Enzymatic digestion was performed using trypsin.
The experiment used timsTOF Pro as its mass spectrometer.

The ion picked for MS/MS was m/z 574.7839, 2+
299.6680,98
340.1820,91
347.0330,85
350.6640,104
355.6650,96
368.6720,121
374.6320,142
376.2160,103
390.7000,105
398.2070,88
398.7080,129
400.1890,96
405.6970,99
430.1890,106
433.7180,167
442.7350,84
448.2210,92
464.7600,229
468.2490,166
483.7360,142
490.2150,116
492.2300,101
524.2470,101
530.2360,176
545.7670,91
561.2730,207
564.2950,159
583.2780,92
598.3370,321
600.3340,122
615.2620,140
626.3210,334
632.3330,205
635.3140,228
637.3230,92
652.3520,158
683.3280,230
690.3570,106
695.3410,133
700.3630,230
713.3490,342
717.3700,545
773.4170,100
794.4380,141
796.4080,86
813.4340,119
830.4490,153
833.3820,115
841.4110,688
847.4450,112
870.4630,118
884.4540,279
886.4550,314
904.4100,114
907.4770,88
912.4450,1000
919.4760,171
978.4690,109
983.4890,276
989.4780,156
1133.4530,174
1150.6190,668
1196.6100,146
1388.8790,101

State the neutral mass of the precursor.
It comes to 1147.553 Da, via (m/z − 1.00728) × 2.

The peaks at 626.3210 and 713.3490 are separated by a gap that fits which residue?
The two peaks differ by 87.0280; this matches serine (S), residue mass 87.0320.

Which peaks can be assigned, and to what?
- b6, 626.3210
- b7 +S, 713.3490
- b8 +Q, 841.4110
- b9 +A, 912.4450
- b10 +A, 983.4890
- b7-H2O, 695.3410
- b10-NH3++, 483.7360
- a9, 884.4540

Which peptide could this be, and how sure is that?
1. SGRDPISQAAF (0.98)